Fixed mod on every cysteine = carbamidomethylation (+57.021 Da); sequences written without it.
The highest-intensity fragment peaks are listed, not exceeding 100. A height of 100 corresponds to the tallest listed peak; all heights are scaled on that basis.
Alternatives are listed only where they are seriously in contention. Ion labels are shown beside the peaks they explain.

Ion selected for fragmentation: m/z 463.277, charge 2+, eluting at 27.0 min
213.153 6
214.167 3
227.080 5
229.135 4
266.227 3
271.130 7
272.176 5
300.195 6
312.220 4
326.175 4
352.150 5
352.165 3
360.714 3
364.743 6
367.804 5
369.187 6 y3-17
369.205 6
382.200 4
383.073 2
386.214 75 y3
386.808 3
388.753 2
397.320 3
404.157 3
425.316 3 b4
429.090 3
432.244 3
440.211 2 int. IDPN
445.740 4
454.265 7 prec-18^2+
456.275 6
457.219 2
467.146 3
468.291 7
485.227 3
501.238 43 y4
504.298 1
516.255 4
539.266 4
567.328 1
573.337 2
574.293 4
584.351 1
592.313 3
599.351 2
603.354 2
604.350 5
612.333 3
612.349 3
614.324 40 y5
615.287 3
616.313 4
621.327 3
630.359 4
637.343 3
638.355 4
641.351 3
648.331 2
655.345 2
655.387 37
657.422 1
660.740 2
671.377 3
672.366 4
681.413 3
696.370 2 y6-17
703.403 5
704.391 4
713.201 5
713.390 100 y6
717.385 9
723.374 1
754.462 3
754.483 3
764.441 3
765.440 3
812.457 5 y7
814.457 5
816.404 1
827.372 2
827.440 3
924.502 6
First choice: LVVIDPNR [99%]
Modified residues: none
Monoisotopic mass: 924.5393 Da
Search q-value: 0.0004
Protein match: Tetratricopeptide repeat family protein (CCNA_01479, A0A0H3C7F9)
Location: 352-359
Order taken from the database: P6-R8

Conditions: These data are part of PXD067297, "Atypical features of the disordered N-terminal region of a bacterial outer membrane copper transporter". Organism(s): Caulobacter vibrioides NA1000. Experimental condition: strain: NA1000; medium: PYE. The digesting enzyme was trypsin. The peptides were measured on timsTOF Pro.